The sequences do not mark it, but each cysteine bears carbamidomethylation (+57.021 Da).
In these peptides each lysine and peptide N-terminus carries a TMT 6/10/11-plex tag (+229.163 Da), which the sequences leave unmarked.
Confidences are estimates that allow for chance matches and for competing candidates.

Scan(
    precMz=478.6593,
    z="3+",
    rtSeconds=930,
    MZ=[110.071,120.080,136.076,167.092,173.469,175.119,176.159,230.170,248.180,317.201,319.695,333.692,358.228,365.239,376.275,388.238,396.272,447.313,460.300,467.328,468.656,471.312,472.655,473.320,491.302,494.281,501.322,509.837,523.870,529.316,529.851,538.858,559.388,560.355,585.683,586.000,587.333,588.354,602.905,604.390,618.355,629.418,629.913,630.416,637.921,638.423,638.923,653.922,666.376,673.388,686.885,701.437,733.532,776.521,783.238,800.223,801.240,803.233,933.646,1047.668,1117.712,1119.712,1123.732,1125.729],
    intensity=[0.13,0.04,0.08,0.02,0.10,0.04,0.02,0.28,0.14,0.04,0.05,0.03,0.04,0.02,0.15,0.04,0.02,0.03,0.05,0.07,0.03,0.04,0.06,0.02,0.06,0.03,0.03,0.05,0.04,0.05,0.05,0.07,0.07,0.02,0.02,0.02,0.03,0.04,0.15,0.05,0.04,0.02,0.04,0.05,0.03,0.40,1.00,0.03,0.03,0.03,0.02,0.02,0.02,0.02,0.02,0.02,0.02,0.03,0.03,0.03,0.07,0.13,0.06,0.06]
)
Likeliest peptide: SALSIKK (prob. 90%)
Mods: only the fixed ones
Share of listed intensity explained: 21%
Protein match: L-lactate dehydrogenase (CTHT_0055530, G0SC13)
Taxon: Chaetomium thermophilum
Neutral mass: 1432.956 Da
Assigned peaks: 230.170 = intact tag | 317.201 = b(1) | 376.275 = y(1) | 388.238 = b(2) | 467.328 = y(4) 2+ | 472.655 = parent-H2O 3+ | 501.322 = b(3) | 523.870 = y(5) 2+ | 529.851 = b(6) 2+ | 559.388 = y(6) 2+ | 560.355 = a(4) | 588.354 = b(4) | 701.437 = b(5) | 733.532 = y(2) | 933.646 = y(4)

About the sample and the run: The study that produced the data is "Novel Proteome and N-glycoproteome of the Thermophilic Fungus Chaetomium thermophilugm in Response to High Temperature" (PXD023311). The sample originates from Thermochaetoides thermophila. Recorded for this sample: strain: CGMCC 3.17990; material: mycelium; medium: CCM medium; time: 3 days growth; temperature: 30, 50 and 55 °C mixed in one TMT set; fraction: 15. Digestion enzyme: trypsin. Data were collected with HCD fragmentation on Q Exactive Plus.